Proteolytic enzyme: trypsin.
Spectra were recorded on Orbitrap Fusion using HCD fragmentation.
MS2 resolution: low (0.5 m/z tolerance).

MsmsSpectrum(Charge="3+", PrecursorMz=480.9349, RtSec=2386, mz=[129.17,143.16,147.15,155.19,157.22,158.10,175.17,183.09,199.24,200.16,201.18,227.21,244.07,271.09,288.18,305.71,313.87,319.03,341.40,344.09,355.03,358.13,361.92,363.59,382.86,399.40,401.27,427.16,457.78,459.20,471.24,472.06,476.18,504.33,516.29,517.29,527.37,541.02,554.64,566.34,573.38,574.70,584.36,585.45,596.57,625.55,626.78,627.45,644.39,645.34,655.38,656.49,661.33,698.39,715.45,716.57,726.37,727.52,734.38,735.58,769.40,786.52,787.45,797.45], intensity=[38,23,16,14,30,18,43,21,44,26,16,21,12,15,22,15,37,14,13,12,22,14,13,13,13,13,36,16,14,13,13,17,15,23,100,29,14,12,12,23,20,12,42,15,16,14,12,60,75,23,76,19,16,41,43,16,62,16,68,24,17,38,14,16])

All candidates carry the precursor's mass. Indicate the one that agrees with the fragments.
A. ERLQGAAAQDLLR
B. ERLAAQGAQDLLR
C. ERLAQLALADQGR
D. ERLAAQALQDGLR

Answer: A
b and y ions that find a matching peak: 19 for A, 17 for B, 6 for C and 9 for D.

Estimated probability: 99%
Fragment matches:
157.22 → y1-H2O
175.17 → y1
288.18 → y2
358.13 → y6++
399.40 → b8++
401.27 → y3
457.78 → y9++
516.29 → y4
517.29 → y4 13C
527.37 → b4
566.34 → b5-H2O
584.36 → b5
585.45 → b5 13C
644.39 → y5
645.34 → y5 13C
655.38 → b6
715.45 → y6
716.57 → y6 13C
726.37 → b7
727.52 → b7 13C
786.52 → y7
787.45 → y7 13C
797.45 → b8